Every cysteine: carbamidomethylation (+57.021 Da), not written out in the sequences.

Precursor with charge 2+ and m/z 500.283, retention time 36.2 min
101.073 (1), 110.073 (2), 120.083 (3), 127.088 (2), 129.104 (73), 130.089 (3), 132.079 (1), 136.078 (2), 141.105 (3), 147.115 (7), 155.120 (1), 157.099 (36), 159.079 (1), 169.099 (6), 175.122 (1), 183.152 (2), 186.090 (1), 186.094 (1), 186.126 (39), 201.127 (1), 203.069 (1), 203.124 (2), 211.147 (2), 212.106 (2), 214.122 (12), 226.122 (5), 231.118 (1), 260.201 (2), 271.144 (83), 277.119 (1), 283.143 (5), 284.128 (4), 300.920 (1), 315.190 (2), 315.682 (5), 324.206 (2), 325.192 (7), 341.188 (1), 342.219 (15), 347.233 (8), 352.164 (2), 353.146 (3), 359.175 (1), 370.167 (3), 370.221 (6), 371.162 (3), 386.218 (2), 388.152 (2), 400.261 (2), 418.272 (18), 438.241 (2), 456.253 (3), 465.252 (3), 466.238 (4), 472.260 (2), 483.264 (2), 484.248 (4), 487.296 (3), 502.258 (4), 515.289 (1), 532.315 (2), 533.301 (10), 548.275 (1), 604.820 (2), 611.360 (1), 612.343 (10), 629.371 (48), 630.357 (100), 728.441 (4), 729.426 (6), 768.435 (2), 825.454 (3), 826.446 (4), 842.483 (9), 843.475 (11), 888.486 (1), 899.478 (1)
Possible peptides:
#1 GVNVPN[+0.9840]ASIK: 95%
Modified residues: deamidation on N6
Monoisotopic mass: 998.5397 Da
Explained intensity: 70%
Backbone bonds with an ion: 8 of 9
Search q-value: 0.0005
Protein match: Pyruvate kinase (pyk, A0A1D2LXA8)
Residues: 158-167
Species: Brochothrix thermosphacta
Order not shown by the fragments: G1-V2
Annotation: y1 (147.12); y2 (260.20); y3 (347.23); y4 (418.27); y5 (533.30); y6 (630.36); y6 2+ (315.68); y7 (729.43); y8 (843.48); b2 (157.10); b3 (271.14); y1-NH3 (130.09); y4-H2O (400.26); y5-H2O (515.29); y6-H2O (612.34); y8-H2O (825.45); y8-NH3 (826.45); a2 (129.10); internal AS (159.08); internal VN-CO (186.13); internal SI (201.13); internal VN (214.12); internal PN[+0.9840]A (284.13); internal PN[+0.9840]AS (371.16); internal PN[+0.9840]ASI (484.25)

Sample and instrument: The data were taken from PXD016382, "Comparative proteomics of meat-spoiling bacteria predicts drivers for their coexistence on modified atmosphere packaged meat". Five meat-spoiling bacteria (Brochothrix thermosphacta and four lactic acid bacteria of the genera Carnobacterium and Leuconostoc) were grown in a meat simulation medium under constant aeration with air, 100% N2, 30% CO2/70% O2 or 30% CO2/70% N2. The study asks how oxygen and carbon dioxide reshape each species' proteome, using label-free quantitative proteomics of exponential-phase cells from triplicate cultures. Sample details: material: bacterial cells; medium: meat simulation medium; time: exponential growth phase. The digestion used trypsin. Spectra from Q Exactive HF-X, fragmentation method HCD.